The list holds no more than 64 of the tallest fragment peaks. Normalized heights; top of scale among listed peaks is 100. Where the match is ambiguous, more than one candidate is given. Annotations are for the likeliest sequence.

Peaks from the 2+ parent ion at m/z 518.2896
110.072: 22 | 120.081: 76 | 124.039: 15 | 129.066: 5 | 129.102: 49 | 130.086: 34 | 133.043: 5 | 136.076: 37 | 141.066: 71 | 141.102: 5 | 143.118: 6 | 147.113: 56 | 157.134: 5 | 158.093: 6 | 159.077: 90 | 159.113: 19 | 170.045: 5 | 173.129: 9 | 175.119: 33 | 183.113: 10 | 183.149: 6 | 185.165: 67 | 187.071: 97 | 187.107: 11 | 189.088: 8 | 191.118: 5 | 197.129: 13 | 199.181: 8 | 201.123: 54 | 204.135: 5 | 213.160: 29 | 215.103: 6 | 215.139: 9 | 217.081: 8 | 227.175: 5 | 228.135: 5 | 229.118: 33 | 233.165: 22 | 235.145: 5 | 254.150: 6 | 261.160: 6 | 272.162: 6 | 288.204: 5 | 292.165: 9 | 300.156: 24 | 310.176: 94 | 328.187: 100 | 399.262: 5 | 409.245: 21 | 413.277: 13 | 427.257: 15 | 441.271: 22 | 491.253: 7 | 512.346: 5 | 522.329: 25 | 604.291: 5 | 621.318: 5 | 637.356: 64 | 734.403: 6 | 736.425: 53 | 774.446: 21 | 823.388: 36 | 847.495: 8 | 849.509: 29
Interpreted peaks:
147.11: y1+
310.18: y2+
409.25: y3+
522.33: y4+
637.36: y5+
736.43: y6+
849.51: y7+
187.07: b2+
300.16: b3+
129.10: y1-H2O+
130.09: y1-NH3+
292.17: y2-H2O+
159.08: a2+
272.16: a3+
185.17: int LV-CO
187.11: int VD-CO
201.12: int DL-CO
213.16: int LV
215.10: int VD
229.12: int DL
328.19: int LVD
427.26: int VDLV
441.27: int LVDL
491.25: int DLVY
136.08: imm Y
Call: GELVDLVYK
Posterior probability: 0.99
Next best: none
Chemical formula: C48H78N10O15
Calculated monoisotopic mass: 1034.5648 Da
Explained intensity: 67%
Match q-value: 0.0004
Residues whose order the peaks leave open: G1-E2

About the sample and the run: Organisms in this study: Spodoptera frugiperda and Trichoplusia ni. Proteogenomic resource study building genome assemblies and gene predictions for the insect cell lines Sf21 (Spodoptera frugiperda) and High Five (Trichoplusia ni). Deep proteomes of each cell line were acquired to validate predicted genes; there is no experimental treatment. The sample: strain: Sf21; material: cells; extract: tryptic peptides, high pH reversed-phase prefractionated; method: MaxQuant Andromeda peak list, HCD FTMS. For digestion, trypsin was used. Note that fragments of known charge are reported as if singly charged.